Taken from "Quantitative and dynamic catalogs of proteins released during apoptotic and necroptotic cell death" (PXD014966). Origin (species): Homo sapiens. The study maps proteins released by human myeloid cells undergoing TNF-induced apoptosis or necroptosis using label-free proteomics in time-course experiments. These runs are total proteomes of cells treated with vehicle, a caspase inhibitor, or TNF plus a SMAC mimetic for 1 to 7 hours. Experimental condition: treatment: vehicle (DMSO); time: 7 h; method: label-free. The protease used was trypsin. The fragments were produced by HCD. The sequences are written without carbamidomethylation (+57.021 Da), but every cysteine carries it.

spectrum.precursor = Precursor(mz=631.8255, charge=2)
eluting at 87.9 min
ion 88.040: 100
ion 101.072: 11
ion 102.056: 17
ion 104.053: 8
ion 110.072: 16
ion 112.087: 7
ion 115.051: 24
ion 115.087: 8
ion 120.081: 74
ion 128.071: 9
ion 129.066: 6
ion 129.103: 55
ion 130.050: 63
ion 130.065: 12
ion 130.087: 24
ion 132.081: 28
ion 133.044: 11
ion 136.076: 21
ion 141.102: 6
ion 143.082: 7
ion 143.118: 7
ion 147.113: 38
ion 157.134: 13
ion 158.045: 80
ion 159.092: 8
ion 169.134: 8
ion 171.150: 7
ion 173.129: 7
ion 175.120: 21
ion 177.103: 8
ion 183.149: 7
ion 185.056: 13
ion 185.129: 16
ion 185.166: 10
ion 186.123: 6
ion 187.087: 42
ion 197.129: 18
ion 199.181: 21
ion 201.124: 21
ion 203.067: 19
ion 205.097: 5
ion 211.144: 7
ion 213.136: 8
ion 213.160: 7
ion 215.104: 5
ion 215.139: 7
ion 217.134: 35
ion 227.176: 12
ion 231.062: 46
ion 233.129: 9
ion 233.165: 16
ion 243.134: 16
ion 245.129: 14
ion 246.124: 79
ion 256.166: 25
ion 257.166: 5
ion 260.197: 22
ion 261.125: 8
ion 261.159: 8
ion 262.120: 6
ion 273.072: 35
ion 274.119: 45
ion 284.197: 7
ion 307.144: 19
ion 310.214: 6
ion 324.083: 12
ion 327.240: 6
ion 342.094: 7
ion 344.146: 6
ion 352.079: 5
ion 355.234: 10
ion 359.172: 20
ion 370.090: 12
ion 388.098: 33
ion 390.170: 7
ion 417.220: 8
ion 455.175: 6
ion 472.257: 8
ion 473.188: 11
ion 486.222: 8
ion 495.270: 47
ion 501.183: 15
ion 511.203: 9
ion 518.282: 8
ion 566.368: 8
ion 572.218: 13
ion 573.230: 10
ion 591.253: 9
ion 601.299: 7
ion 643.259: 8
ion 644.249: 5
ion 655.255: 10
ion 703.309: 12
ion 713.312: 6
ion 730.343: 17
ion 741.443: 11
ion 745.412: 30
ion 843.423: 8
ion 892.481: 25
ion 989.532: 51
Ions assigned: imm. E (102.06) | imm. F (120.08) | y1-H2O (129.10) | y1-NH3 (130.09) | y1 (147.11) | imm. W (159.09) | a2 (246.12) | y2 (260.20) | b2 (274.12) | int(PFN) (359.17) | int(PFNL) (472.26) | int(NLEE) (486.22) | y8^2 (495.27) | y4 (518.28) | int(PFNLE) (601.30) | int(PFNLEE) (730.34) | y6 (745.41) | y7 (892.48) | y8 (989.53)
Candidates:
1. SWPFNLEEIK [99%]
Modified residues: none
Elemental formula: C60H87N13O17
Calculated monoisotopic mass: 1261.6343 Da
Organism: Homo sapiens
Observed mass: 1261.636 Da
Order taken from the database: S1-W2, N5-L6